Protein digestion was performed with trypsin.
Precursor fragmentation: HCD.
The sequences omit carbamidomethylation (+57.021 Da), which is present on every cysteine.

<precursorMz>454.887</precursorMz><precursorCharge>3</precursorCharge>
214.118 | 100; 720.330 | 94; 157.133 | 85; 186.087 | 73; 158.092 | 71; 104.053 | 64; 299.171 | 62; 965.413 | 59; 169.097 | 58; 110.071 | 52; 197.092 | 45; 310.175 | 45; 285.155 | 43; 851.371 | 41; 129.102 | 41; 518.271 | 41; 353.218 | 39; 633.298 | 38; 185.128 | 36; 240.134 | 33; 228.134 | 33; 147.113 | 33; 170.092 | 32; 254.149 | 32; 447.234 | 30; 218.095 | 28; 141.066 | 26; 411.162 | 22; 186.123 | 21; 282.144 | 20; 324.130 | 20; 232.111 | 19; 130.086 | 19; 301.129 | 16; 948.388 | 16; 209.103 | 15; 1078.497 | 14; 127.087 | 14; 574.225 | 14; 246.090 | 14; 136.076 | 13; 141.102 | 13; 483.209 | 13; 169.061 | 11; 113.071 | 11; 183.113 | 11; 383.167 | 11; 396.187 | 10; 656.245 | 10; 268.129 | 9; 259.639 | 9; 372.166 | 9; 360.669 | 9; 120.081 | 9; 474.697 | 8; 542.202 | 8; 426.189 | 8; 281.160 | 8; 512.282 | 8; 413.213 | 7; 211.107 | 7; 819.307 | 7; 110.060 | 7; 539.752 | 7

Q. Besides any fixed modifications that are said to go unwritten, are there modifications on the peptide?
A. Modifications to report: none.

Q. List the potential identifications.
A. VNALNMSDAHYK
Match probability: 99%

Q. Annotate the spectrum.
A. 104.053 imm M, 110.071 imm H, 129.102 y_1-H2O+, 130.086 y_1-NH3+, 136.076 imm Y, 147.113 y_1+, 157.133 internal AL-CO, 158.092 internal NA-CO, 185.128 internal AL, 186.087 internal NA, 186.123 a_2+, 197.092 b_2-NH3+, 209.103 internal AH, 214.118 b_2+, 218.095 internal NM-CO, 228.134 internal LN, 246.090 internal NM, 259.639 y_4++, 268.129 b_3-NH3+, 285.155 b_3+, 299.171 internal NAL, 301.129 internal HY, 310.175 y_2+, 324.130 internal DAH, 360.669 y_6++, 372.166 internal AHY, 411.162 internal SDAH, 413.213 internal NALN, 426.189 y_7++, 447.234 y_3+, 474.697 y_8-NH3++, 483.209 y_8++, 512.282 b_5+, 518.271 y_4+, 539.752 y_9++, 633.298 y_5+, 720.330 y_6+, 851.371 y_7+, 948.388 y_8-NH3+, 965.413 y_8+, 1078.497 y_9+

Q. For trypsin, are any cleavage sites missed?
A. Missed cleavages: none.

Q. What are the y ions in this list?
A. y1, y2, y3, y4, y5, y6, y7, y8 and y9.

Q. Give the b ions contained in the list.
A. b2, b3 and b5.